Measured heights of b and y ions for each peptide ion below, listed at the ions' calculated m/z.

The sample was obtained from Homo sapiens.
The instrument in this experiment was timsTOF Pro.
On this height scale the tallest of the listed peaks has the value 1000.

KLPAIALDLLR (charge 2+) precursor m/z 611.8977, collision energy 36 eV
- 401.29   611 y3
- 516.31   973 y4
- 523.36   356 b5
- 629.40   490 y5
- 700.44   1000 y6
- 813.52   685 y7
- 822.51   60 b8
- 884.56   356 y8
- 935.59   201 b9
- 981.61   503 y9
- 1094.69   403 y10

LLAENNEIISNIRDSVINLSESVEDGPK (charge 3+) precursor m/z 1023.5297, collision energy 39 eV
- 545.26   448 y5
- 644.33   1000 y6
- 784.38   358 b7
- 860.40   612 y8
- 891.47   448 b16++
- 897.47   485 b8
- 947.43   381 y9
- 1005.04   537 b18++
- 1030.02   642 y19++
- 1060.52   381 y10
- 1086.56   425 y20++
- 1169.62   896 b21++
- 1174.56   358 y11
- 1264.65   687 y23++
- 1287.64   351 y12
- 1321.67   418 y24++
- 1421.71   642 y26++

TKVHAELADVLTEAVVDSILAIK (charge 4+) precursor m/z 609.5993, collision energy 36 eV
- 331.23   90 y3
- 444.32   1000 y4
- 466.28   339 b4
- 483.26   288 b9++
- 532.79   429 b10++
- 557.40   382 y5
- 589.33   515 b11++
- 639.86   623 b12++
- 644.43   258 y6
- 666.36   339 b6
- 759.46   232 y7
- 779.44   245 b7
- 850.48   232 b8
- 858.53   438 y8
- 957.60   163 y9
- 965.51   408 b9
- 1064.57   227 b10
- 1177.66   116 b11

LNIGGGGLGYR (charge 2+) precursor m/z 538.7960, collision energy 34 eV
- 395.20   1000 y3
- 622.33   690 y6
- 679.35   830 y7
- 736.37   400 y8
- 849.46   440 y9

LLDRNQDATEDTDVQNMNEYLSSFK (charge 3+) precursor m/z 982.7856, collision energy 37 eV
- 468.25   192 y4
- 581.33   351 y5
- 616.78   1000 y10++
- 636.30   821 b11++
- 680.81   424 y11++
- 686.82   589 b12++
- 744.39   298 y6
- 793.87   550 b14++
- 855.43   424 b7
- 926.47   285 b8
- 980.44   735 b17++
- 1118.52   232 y9

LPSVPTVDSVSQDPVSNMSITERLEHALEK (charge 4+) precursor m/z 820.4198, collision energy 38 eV
- 389.24   614 y3
- 397.24   541 b4
- 460.28   557 y4
- 713.39   443 y12++
- 809.44   614 b8
- 839.46   713 y7
- 879.45   1000 y15++
- 896.47   713 b9
- 928.98   483 y16++
- 977.51   672 y17++
- 1035.02   975 y18++
- 1082.57   361 b11
- 1142.57   533 y20++

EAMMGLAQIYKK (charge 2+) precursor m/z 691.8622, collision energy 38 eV
- 332.13   333 b3
- 438.27   70 y3
- 520.19   263 b5
- 551.36   583 y4
- 679.41   1000 y5
- 750.45   429 y6
- 863.53   212 y7
- 920.56   199 y8
- 1051.60   436 y9
- 1182.64   256 y10

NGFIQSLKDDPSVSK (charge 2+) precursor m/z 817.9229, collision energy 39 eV
- 234.14   686 y2
- 319.14   696 b3
- 333.21   598 y3
- 432.22   735 b4
- 517.30   863 y5
- 560.28   696 b5
- 632.32   1000 y6
- 647.31   480 b6
- 747.35   304 y7
- 875.45   510 y8
- 988.53   765 y9
- 1003.52   579 b9
- 1075.56   676 y10
- 1118.55   814 b10
- 1203.62   412 y11
- 1316.71   579 y12
- 1401.70   206 b13

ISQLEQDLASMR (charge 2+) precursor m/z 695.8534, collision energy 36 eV
- 329.18   550 b3
- 393.19   874 y3
- 442.27   1000 b4
- 464.23   768 y4
- 577.31   351 y5
- 692.34   245 y6
- 699.37   351 b6
- 814.39   60 b7
- 820.40   543 y7
- 949.44   543 y8
- 1062.52   444 y9
- 1190.58   298 y10
- 1277.62   152 y11

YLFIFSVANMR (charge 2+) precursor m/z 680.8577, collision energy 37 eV
- 277.15   656 b2
- 420.20   650 y3
- 424.22   494 b3
- 491.24   494 y4
- 590.31   228 y5
- 677.34   755 y6
- 684.38   483 b5
- 824.41   1000 y7
- 937.49   706 y8
- 1084.56   456 y9